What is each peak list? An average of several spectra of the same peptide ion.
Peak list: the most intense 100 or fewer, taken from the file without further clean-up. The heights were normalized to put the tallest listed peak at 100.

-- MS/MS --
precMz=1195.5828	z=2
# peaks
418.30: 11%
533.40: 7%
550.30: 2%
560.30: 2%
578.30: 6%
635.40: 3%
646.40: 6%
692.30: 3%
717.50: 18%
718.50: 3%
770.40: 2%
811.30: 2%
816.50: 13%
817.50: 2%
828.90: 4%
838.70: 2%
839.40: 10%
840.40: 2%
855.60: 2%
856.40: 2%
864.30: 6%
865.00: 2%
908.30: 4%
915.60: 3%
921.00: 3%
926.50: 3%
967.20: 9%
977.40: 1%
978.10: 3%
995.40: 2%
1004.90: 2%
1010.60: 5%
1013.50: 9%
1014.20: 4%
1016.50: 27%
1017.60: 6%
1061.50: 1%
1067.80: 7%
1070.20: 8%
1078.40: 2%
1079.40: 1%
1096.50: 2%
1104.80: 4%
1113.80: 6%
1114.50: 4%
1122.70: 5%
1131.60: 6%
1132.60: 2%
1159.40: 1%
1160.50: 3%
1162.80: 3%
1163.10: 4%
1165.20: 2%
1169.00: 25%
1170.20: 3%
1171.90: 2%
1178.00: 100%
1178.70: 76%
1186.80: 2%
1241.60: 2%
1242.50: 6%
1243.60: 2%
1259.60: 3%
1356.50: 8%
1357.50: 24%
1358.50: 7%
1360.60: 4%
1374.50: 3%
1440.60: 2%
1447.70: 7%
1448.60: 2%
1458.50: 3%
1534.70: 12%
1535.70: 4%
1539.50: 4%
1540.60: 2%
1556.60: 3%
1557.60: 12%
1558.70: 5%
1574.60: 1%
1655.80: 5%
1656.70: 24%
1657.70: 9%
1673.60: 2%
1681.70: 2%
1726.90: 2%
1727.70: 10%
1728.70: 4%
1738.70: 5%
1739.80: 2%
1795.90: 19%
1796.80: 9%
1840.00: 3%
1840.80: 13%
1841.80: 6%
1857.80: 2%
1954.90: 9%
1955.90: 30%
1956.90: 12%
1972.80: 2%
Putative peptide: QQNSHGGFSSTQDTVVALDALSK 0.99
Modified residues: none | Theoretical neutral mass: 2389.1510 Da | Share of listed intensity explained: 54% | Backbone bonds with an ion: 12 of 22
Fragment assignments:
| m/z | ion |
|---|---|
| 418.30 | y4+ |
| 533.40 | y5+ |
| 578.30 | b5-NH3+ |
| 635.40 | b6-NH3+ |
| 646.40 | y6+ |
| 692.30 | b7-NH3+ |
| 717.50 | y7+ |
| 718.50 | y7+ M+1 |
| 816.50 | y8+ |
| 817.50 | y8+ M+1 |
| 839.40 | b8-NH3+ |
| 840.40 | b8-NH3+ M+1 |
| 856.40 | b8+ |
| 915.60 | y9+ |
| 926.50 | b9-NH3+ |
| 967.20 | y19++ |
| 1010.60 | y20++ |
| 1013.50 | b10-NH3+ |
| 1016.50 | y10+ |
| 1017.60 | y10+ M+1 |
| 1242.50 | b12-NH3+ |
| 1243.60 | b12-NH3+ M+1 |
| 1356.50 | b13-H2O+ |
| 1357.50 | b13-NH3+ |
| 1358.50 | b13-NH3+ M+1 |
| 1360.60 | y13+ |
| 1374.50 | b13+ |
| 1458.50 | b14-NH3+ |
| 1534.70 | y15+ |
| 1535.70 | y15+ M+1 |
| 1556.60 | b15-H2O+ |
| 1557.60 | b15-NH3+ |
| 1558.70 | b15-NH3+ M+1 |
| 1574.60 | b15+ |
| 1655.80 | b16-H2O+ |
| 1656.70 | b16-NH3+ |
| 1657.70 | b16-NH3+ M+1 |
| 1673.60 | b16+ |
| 1727.70 | b17-NH3+ |
| 1728.70 | b17-NH3+ M+1 |
| 1795.90 | y18+ |
| 1796.80 | y18+ M+1 |
| 1840.00 | b18-H2O+ |
| 1840.80 | b18-NH3+ |
| 1841.80 | b18-NH3+ M+1 |
| 1857.80 | b18+ |
| 1954.90 | b19-H2O+ |
| 1955.90 | b19-NH3+ |
| 1956.90 | b19-NH3+ M+1 |
| 1972.80 | b19+ |

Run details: Sample origin: Rattus norvegicus. Method used for fragmentation: CID. Low-resolution MS/MS; allow 0.5 m/z on fragment masses.